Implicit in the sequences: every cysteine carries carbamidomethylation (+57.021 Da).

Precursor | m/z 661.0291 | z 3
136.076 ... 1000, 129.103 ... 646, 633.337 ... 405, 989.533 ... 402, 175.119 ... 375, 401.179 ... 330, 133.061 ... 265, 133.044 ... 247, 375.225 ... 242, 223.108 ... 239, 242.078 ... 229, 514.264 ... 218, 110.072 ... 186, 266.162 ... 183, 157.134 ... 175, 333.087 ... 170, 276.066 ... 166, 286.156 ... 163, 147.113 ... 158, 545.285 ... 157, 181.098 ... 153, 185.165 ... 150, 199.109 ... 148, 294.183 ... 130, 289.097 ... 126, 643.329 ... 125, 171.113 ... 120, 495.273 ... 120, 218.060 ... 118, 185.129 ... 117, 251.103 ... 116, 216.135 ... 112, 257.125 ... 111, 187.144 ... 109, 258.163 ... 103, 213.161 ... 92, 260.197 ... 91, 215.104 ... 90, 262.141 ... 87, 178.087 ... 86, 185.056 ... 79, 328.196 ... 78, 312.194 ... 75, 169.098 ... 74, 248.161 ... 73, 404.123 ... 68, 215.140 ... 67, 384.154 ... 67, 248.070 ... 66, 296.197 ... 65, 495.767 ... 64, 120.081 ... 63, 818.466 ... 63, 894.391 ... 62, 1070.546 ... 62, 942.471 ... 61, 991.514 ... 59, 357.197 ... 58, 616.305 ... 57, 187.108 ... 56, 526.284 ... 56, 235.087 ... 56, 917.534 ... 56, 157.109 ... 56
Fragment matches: {"imm H": 110.072, "y1-H2O": 157.109, "a2": 157.134, "y1": 175.119, "b2": 185.129, "y8^2": 495.273, "y4": 545.285, "y8": 989.533}
Call: LADGSVAIHKPPIHPSWR
Confidence in the match: tentative
Other contenders: none in contention
Precursor neutral mass: 1980.065 Da

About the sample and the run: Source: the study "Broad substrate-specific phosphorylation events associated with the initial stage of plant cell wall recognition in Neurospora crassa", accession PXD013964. Derived from Neurospora crassa. The sample: strain: FGSC 2489; genotype: wild type; medium: Vogel's salts, pre-grown on 2% sucrose; treatment: D-xylose; dose: 2 mM; time: 2 minute. Protein cleavage by trypsin. Data acquired on Q Exactive.